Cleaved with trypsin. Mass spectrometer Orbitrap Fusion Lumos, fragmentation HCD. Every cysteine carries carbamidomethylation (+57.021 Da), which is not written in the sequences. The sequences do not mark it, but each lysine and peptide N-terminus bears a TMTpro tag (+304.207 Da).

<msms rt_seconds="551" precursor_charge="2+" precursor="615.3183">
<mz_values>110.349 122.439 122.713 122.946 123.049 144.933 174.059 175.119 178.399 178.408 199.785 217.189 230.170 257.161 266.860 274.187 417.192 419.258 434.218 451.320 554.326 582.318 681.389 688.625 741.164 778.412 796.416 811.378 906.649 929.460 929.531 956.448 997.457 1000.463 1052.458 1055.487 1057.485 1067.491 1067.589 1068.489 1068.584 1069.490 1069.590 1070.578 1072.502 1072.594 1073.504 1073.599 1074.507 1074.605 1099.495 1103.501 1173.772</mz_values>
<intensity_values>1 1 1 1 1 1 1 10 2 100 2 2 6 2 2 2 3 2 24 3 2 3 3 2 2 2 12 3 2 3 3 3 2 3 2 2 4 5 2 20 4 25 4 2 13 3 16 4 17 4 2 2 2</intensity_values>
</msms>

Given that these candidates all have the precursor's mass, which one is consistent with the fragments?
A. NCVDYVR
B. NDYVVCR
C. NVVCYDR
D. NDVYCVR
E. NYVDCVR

It is E, NYVDCVR. Matching b and y ions: 5 for A, 5 for B, 3 for C, 7 for D and 9 for E.

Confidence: 99%
Peaks accounted for:
mz,ion
175.119,y1
257.161,y2-NH3
274.187,y2
417.192,y3-NH3
419.258,b1
434.218,y3
554.326,a2
582.318,b2
681.389,b3
778.412,b4-H2O
796.416,b4
811.378,y6
956.448,b5